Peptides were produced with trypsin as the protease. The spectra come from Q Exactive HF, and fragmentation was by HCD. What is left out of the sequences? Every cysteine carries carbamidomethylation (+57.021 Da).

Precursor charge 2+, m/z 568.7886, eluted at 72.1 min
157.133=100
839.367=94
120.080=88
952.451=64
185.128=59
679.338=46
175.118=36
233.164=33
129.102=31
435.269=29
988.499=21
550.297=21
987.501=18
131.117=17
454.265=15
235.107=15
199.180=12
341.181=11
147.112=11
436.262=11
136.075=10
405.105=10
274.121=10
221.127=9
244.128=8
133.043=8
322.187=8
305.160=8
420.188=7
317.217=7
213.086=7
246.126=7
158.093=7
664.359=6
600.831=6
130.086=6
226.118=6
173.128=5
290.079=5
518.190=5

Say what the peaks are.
{"y1 +R": 175.118, "y2 +F": 322.187, "y3 +L": 435.269, "y4 +D": 550.297, "y5 +E": 679.338, "y6 +C": 839.367, "y6++": 420.188, "y7 +L": 952.451, "b2 +AL": 185.128, "y1-NH3": 158.093, "y2-NH3": 305.160, "a2": 157.133, "int. LC-CO": 246.126, "int. LC": 274.121, "int. CE": 290.079, "int. CED": 405.105, "int. LCED": 518.190, "immonium F": 120.080, "immonium C(cam)": 133.043}

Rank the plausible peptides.
1. ALLCEDLFR (99%)

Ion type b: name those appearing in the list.
b2.

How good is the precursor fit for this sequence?
Theoretical m/z = 568.7921, thus error = -6.1 ppm.

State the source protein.
Fatty-acid amide hydrolase 1 (Faah, O08914), residues 296 to 304.